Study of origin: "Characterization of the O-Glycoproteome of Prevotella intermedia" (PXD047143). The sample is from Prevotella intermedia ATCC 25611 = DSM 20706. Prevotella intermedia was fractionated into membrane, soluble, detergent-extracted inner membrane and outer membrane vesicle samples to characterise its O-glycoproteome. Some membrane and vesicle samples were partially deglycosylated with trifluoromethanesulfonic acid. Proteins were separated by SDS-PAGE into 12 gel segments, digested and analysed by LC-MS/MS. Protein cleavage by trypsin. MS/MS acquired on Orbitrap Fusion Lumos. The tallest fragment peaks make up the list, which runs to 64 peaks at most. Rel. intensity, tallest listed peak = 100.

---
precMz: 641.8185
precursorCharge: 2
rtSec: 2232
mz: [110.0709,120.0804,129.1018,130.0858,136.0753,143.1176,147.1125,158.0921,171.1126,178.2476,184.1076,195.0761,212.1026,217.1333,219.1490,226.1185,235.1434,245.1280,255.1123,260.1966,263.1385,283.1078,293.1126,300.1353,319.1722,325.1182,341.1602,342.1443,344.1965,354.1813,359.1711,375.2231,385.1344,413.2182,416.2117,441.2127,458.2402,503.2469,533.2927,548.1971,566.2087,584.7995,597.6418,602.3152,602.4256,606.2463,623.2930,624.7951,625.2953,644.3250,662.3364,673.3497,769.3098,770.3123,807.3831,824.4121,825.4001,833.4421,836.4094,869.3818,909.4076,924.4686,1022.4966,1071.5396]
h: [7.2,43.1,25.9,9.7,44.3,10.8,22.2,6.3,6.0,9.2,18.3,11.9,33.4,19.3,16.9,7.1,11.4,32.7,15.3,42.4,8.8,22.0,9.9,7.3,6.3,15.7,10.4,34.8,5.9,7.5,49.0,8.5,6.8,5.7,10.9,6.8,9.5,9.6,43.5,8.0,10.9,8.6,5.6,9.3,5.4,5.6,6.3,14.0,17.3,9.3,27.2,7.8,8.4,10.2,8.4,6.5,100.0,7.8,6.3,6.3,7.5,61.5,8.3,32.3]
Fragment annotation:
y1 147.1125
y2 260.1966
y3 375.2231
y5 533.2927
y6 662.3364
y7 825.4001
y8 924.4686
y9 1071.5396
y10²⁺ 584.7995
b2 212.1026
b3 359.1711
b4 458.2402
y1-H2O 129.1018
y1-NH3 130.0858
y6-H2O 644.3250
b2-NH3 195.0761
b3-H2O 341.1602
b3-NH3 342.1443
b4-NH3 441.2127
a2 184.1076
int. PF-CO 217.1333
int. VY-CO 235.1434
int. PF 245.1280
int. VY 263.1385
int. YQ[+0.9840] 293.1126
int. PFV 344.1965
immonium F 120.0804
immonium Y 136.0753
Best candidate: NPFVYQ[+0.9840]GTDLK (confident, 99%)
Mods: deamidation on Q6 | Molecular formula: C59H87N13O19 | Share of listed intensity explained: 69% | Backbone bonds with an ion: 9 of 10